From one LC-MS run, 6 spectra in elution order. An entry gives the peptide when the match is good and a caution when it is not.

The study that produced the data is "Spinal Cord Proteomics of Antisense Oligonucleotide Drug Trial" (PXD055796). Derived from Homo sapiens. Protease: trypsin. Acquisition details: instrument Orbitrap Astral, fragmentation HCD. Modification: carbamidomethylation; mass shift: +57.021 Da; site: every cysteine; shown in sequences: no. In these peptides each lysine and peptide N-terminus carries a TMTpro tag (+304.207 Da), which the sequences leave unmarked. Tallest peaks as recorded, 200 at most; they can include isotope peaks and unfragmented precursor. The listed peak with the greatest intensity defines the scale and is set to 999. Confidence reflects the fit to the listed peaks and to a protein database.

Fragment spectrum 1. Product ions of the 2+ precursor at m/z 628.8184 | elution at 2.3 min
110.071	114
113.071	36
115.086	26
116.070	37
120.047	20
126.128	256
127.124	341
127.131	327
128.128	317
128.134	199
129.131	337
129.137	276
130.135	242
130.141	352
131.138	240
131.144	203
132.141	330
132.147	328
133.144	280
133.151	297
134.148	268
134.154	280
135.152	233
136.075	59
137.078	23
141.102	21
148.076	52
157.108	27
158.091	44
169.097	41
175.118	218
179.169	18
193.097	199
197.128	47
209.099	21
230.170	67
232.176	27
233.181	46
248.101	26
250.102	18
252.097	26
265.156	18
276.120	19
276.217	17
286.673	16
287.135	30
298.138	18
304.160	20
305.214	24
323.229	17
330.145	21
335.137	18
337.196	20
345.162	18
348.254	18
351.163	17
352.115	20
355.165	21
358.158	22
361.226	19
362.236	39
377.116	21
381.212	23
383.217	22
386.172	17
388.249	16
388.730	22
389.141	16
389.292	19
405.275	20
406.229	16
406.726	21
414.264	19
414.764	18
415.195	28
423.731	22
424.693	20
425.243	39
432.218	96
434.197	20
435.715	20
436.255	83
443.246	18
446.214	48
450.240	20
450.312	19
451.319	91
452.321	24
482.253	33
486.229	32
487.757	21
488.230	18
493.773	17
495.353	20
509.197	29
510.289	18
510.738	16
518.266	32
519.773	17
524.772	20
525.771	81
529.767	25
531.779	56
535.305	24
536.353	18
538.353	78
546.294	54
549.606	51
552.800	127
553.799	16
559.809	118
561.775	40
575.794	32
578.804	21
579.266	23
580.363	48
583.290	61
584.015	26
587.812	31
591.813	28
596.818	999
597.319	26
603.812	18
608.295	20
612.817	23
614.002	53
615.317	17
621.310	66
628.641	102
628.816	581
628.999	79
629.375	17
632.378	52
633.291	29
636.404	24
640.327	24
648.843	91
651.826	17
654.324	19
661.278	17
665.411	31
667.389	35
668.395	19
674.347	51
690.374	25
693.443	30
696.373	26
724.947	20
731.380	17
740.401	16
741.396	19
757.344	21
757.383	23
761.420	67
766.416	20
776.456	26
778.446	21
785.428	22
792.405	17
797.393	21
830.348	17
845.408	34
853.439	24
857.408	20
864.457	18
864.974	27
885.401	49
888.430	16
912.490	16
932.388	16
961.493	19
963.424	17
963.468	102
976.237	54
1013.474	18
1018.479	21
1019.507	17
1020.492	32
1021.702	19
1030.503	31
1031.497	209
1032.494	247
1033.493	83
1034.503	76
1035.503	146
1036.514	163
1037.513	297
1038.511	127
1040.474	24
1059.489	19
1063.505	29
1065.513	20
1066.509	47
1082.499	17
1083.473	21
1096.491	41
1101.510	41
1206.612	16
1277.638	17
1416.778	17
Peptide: MM(+15.99)LEQER (confidence 85%); alternatively another sequence or form (confidence 15%)
Calculated mass: 1255.6225 Da
Precursor mass error: -0.2 ppm
Species: Homo sapiens
Order taken from the database: none
Peak identities: 126.128 (reporter) | 127.124 (reporter) | 127.131 (reporter) | 128.128 (reporter) | 128.134 (reporter) | 129.131 (reporter) | 129.137 (reporter) | 130.135 (reporter) | 130.141 (reporter) | 131.138 (reporter) | 131.144 (reporter) | 132.141 (reporter) | 132.147 (reporter) | 133.144 (reporter) | 133.151 (reporter) | 134.148 (reporter) | 134.154 (reporter) | 135.152 (reporter) | 157.108 (y_1-H2O) | 158.091 (y_1-NH3) | 175.118 (y_1) | 287.135 (y_2-NH3) | 304.160 (y_2) | 305.214 (cleaved tag) | 415.195 (y_3-NH3) | 432.218 (y_3) | 436.255 (b_1) | 583.290 (b_2) | 596.818 (prec-CH4SO²⁺) | 597.319 (prec-CH4SO²⁺ isotope) | 628.816 (prec²⁺) | 632.378 (b_3-CH4SO) | 674.347 (y_5) | 696.373 (b_3) | 757.383 (y_6-CH4SO) | 761.420 (b_4-CH4SO)

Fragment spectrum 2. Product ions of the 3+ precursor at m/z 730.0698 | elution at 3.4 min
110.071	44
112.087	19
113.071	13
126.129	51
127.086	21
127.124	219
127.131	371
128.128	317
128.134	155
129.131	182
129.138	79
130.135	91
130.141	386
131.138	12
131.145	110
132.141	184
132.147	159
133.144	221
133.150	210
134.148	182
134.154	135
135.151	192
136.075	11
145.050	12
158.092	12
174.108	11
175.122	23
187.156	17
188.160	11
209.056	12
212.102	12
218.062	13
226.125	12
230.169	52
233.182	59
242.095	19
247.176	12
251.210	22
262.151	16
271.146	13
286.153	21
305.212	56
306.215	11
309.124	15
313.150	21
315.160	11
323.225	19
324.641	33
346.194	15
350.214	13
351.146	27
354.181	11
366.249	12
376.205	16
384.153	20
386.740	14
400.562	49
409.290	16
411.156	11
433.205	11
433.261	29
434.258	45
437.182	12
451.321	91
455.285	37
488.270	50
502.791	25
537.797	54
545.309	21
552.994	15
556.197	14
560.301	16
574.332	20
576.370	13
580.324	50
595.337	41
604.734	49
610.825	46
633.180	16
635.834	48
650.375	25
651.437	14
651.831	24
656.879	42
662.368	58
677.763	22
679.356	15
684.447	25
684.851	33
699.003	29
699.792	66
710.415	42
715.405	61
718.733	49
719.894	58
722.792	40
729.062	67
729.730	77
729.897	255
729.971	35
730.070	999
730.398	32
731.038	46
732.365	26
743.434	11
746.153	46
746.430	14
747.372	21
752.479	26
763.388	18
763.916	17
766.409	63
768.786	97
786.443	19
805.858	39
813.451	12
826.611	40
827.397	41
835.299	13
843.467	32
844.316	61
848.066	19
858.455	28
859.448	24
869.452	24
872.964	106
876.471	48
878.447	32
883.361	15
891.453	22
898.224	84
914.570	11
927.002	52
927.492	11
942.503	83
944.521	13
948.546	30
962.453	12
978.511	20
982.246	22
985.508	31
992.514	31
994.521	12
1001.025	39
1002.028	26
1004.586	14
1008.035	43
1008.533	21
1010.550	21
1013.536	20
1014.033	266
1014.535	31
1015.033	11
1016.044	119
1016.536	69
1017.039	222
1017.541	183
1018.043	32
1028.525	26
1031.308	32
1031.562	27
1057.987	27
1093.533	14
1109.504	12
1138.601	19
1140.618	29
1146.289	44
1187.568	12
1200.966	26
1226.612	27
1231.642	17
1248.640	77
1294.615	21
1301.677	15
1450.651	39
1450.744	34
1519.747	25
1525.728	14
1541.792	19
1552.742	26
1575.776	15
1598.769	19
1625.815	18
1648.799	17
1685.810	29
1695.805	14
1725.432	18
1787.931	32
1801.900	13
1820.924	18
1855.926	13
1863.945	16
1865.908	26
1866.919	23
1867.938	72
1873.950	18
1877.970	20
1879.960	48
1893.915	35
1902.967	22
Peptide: EVEVDRSETSTSLK (confidence 90%)
Calculated mass: 2187.1880 Da
Precursor mass error: -0.2 ppm
Species: Homo sapiens
Order taken from the database: V2-E3, V4-D5, R6-S7, T9-S10, S12-L13
Peak identities: 112.087 (R-NH3 immonium) | 126.129 (reporter) | 127.124 (reporter) | 127.131 (reporter) | 128.128 (reporter) | 128.134 (reporter) | 129.131 (reporter) | 129.138 (reporter) | 130.135 (reporter) | 130.141 (reporter) | 131.138 (reporter) | 131.145 (reporter) | 132.141 (reporter) | 132.147 (reporter) | 133.144 (reporter) | 133.150 (reporter) | 134.148 (reporter) | 134.154 (reporter) | 135.151 (reporter) | 434.258 (b_1) | 451.321 (y_1) | 560.301 (b_7²⁺) | 651.437 (y_3) | 656.879 (y_9²⁺) | 662.368 (b_3) | 730.070 (prec³⁺) | 730.398 (prec³⁺ isotope) | 743.434 (b_4-H2O) | 752.479 (y_4) | 763.916 (y_11²⁺) | 858.455 (b_5-H2O) | 869.452 (b_13²⁺) | 876.471 (b_5) | 1248.640 (b_8) | 1519.747 (b_11-H2O)

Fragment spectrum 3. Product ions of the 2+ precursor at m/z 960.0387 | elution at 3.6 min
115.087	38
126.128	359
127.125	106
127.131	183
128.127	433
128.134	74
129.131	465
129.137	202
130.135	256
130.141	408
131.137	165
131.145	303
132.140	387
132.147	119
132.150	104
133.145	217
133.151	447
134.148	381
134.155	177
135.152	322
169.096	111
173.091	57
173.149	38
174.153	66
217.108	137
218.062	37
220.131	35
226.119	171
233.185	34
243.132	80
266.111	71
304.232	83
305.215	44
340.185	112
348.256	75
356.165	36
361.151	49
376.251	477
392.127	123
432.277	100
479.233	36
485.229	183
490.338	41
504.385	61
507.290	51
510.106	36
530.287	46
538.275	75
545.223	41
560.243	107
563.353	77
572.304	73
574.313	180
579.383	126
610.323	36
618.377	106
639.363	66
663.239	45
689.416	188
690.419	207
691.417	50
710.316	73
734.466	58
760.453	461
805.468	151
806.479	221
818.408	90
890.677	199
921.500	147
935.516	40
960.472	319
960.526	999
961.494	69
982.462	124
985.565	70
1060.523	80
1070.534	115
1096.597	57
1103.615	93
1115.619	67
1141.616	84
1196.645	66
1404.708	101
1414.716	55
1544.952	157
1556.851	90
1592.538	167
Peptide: AIEAAPQEPEQK (confidence 99%)
Calculated mass: 1918.0657 Da
Precursor mass error: -1.5 ppm
Species: Homo sapiens
Order taken from the database: I2-E3, P6-Q7, P9-E10, Q11-K12
Peak identities: 126.128 (reporter) | 127.125 (reporter) | 127.131 (reporter) | 128.127 (reporter) | 128.134 (reporter) | 129.131 (reporter) | 129.137 (reporter) | 130.135 (reporter) | 130.141 (reporter) | 131.137 (reporter) | 131.145 (reporter) | 132.140 (reporter) | 132.147 (reporter) | 132.150 (reporter) | 133.145 (reporter) | 133.151 (reporter) | 134.148 (reporter) | 134.155 (reporter) | 135.152 (reporter) | 305.215 (cleaved tag) | 348.256 (a_1) | 376.251 (b_1) | 579.383 (y_2) | 618.377 (b_3) | 689.416 (b_4) | 690.419 (y_3-H2O) | 691.417 (y_3-H2O isotope) | 760.453 (b_5) | 805.468 (y_4) | 985.565 (b_7) | 1096.597 (b_8-H2O) | 1141.616 (y_7-H2O)

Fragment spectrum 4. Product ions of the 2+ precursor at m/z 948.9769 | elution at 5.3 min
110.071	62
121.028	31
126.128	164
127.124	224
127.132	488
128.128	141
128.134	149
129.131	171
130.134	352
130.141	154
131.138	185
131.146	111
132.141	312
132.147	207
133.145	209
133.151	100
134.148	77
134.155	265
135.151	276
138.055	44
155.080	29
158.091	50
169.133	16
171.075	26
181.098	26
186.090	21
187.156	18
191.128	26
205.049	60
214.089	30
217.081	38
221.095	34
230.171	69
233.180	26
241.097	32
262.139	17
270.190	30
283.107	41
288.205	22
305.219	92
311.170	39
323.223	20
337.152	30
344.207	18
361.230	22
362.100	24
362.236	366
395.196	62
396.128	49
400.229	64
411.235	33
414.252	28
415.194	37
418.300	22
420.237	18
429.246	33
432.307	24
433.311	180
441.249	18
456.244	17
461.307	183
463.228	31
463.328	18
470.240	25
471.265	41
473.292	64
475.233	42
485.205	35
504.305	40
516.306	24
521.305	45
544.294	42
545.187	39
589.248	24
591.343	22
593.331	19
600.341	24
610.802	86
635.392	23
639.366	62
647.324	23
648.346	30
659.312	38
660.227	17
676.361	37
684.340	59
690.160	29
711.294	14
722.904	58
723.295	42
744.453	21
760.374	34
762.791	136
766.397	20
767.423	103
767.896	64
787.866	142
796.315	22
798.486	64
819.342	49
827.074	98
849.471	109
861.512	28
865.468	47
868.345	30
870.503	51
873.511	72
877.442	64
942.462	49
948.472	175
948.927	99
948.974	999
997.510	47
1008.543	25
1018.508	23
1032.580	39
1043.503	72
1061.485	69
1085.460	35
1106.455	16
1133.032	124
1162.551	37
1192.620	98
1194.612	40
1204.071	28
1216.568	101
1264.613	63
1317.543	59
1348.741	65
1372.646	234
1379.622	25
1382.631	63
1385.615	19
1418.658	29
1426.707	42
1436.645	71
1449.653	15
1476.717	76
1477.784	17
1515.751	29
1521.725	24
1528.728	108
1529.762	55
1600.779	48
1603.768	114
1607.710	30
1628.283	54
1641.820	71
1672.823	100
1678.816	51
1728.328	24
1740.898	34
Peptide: GVPVSEAECTAM(+15.99)GLR (confidence 60%); alternatively another sequence or form (confidence 40%)
Peak identities: 126.128 (reporter) | 127.124 (reporter) | 127.132 (reporter) | 128.128 (reporter) | 128.134 (reporter) | 129.131 (reporter) | 130.134 (reporter) | 130.141 (reporter) | 131.138 (reporter) | 131.146 (reporter) | 132.141 (reporter) | 132.147 (reporter) | 133.145 (reporter) | 133.151 (reporter) | 134.148 (reporter) | 134.155 (reporter) | 135.151 (reporter) | 158.091 (y_1-NH3) | 270.190 (y_2-H2O) | 288.205 (y_2) | 362.236 (b_1) | 433.311 (a_2) | 461.307 (b_2) | 475.233 (y_4-NH3) | 647.324 (y_6-NH3) | 744.453 (b_5) | 760.374 (y_7-CH4SO) | 873.511 (b_6) | 948.974 (prec²⁺) | 1372.646 (y_13-CH4SO) | 1418.658 (y_13-H2O) | 1436.645 (y_13)

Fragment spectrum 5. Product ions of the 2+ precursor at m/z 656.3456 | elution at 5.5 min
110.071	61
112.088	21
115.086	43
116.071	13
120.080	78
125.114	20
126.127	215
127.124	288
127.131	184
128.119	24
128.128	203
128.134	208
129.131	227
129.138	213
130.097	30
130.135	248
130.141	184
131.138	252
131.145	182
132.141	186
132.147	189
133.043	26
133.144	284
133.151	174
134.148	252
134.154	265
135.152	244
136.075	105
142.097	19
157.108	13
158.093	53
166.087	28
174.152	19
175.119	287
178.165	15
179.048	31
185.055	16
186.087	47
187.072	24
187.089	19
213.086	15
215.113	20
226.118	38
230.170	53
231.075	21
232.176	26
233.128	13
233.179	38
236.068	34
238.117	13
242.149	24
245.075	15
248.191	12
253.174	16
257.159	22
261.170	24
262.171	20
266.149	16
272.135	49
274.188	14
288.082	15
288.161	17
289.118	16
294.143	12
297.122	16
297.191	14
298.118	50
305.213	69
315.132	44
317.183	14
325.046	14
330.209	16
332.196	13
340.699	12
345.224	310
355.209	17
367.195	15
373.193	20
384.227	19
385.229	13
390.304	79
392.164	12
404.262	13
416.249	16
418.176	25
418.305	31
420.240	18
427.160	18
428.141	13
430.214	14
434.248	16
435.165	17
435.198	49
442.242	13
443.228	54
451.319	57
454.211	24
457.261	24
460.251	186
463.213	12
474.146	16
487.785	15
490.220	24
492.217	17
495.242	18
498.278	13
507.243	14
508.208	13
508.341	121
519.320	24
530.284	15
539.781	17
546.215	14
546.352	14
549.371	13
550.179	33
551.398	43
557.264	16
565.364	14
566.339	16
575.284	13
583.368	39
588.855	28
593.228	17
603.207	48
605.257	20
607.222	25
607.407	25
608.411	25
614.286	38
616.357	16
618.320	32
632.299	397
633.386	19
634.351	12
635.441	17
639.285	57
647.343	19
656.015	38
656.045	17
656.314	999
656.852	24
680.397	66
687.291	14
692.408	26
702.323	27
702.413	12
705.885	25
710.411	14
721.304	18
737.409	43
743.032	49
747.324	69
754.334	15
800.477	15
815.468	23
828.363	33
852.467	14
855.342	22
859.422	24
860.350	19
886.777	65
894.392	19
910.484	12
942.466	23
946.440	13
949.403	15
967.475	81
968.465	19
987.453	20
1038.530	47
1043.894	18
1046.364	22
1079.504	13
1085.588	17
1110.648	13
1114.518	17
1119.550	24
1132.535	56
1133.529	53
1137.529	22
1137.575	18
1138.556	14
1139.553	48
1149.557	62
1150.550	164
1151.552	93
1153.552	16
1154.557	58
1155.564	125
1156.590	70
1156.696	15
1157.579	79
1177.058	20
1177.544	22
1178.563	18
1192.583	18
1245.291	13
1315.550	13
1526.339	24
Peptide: IFDGDDAVR (confidence 99%)
Calculated mass: 1310.6791 Da
Precursor mass error: -1.9 ppm
Species: Homo sapiens
Order taken from the database: none
Peak identities: 112.088 (R-NH3 immonium) | 120.080 (F immonium) | 126.127 (reporter) | 127.124 (reporter) | 127.131 (reporter) | 128.128 (reporter) | 128.134 (reporter) | 129.131 (reporter) | 129.138 (reporter) | 130.135 (reporter) | 130.141 (reporter) | 131.138 (reporter) | 131.145 (reporter) | 132.141 (reporter) | 132.147 (reporter) | 133.144 (reporter) | 133.151 (reporter) | 134.148 (reporter) | 134.154 (reporter) | 135.152 (reporter) | 157.108 (y_1-H2O) | 158.093 (y_1-NH3) | 175.119 (y_1) | 257.159 (y_2-NH3) | 274.188 (y_2) | 288.082 (int DGD) | 305.213 (cleaved tag) | 345.224 (y_3) | 390.304 (a_1) | 418.305 (b_1) | 442.242 (y_4-H2O) | 443.228 (y_4-NH3) | 460.251 (y_4) | 557.264 (y_5-H2O) | 565.364 (b_2) | 575.284 (y_5) | 614.286 (y_6-H2O) | 632.299 (y_6) | 647.343 (prec-H2O²⁺) | 680.397 (b_3) | 737.409 (b_4) | 747.324 (y_7) | 894.392 (y_8) | 967.475 (b_6) | 1119.550 (b_8-H2O) | 1137.575 (b_8)

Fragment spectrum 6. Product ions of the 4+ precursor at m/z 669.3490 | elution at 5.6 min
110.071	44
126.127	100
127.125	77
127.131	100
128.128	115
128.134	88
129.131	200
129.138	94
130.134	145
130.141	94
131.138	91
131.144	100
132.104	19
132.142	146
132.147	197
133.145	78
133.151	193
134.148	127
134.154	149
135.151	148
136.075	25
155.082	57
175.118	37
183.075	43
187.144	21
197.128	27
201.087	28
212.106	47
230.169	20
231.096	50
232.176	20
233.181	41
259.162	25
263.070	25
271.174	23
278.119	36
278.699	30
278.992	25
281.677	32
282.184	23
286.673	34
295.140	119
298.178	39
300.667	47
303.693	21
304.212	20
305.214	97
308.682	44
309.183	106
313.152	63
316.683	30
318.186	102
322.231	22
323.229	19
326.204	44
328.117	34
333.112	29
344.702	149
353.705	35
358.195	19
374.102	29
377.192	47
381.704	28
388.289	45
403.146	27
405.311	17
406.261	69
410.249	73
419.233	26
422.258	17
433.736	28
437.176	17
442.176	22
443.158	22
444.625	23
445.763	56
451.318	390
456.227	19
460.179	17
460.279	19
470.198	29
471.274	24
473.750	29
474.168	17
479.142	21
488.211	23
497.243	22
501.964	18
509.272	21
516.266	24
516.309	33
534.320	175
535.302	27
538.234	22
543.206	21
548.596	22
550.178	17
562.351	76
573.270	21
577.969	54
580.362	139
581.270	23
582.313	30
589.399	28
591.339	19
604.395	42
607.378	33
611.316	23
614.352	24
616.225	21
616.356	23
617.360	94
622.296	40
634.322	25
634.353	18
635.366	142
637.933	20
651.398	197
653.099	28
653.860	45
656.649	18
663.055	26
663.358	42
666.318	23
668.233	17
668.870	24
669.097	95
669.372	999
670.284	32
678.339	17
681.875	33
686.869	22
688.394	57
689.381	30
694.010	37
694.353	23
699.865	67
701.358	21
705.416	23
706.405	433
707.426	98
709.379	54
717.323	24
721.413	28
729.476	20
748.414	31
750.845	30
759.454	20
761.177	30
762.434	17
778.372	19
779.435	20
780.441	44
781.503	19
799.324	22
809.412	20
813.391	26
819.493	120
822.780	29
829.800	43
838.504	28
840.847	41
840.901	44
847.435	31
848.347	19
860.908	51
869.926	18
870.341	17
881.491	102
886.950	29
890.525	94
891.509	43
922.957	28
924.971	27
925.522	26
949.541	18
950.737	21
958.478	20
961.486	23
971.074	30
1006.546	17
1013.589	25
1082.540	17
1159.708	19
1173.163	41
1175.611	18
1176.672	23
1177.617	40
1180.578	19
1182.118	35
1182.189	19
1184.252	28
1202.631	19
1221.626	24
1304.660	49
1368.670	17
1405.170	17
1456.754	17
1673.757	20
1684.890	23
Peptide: TQTAIASEDM(+15.99)PNTLTEAEK (confidence 99%)
Calculated mass: 2673.3664 Da
Precursor mass error: +0.2 ppm
Species: Homo sapiens
Order taken from the database: S7-D9, P11-L14
Peak identities: 126.127 (reporter) | 127.125 (reporter) | 127.131 (reporter) | 128.128 (reporter) | 128.134 (reporter) | 129.131 (reporter) | 129.138 (reporter) | 130.134 (reporter) | 130.141 (reporter) | 131.138 (reporter) | 131.144 (reporter) | 132.142 (reporter) | 132.147 (reporter) | 133.145 (reporter) | 133.151 (reporter) | 134.148 (reporter) | 134.154 (reporter) | 135.151 (reporter) | 183.075 (int EA-H2O) | 201.087 (int EA) | 231.096 (int TE) | 263.070 (int DM(+15.99)) | 281.677 (y_2-H2O²⁺) | 295.140 (int PNT-H2O) | 305.214 (cleaved tag) | 313.152 (int PNT) | 326.204 (y_3²⁺) | 403.146 (int ASED) | 406.261 (b_1) | 451.318 (y_1) | 474.168 (int DM(+15.99)PN) | 479.142 (int SEDM(+15.99)) | 516.309 (b_2-H2O) | 534.320 (b_2) | 562.351 (y_2-H2O) | 580.362 (y_2) | 607.378 (a_3) | 617.360 (b_3-H2O) | 635.366 (b_3) | 651.398 (y_3) | 653.860 (y_9²⁺) | 688.394 (b_4-H2O) | 689.381 (b_4-NH3) | 706.405 (b_4) | 762.434 (y_4-H2O) | 780.441 (y_4) | 819.493 (b_5) | 840.901 (y_12-NH3²⁺) | 881.491 (y_5) | 890.525 (b_6) | 1221.626 (b_9) | 1304.660 (b_10-CH4SO) | 1368.670 (b_10)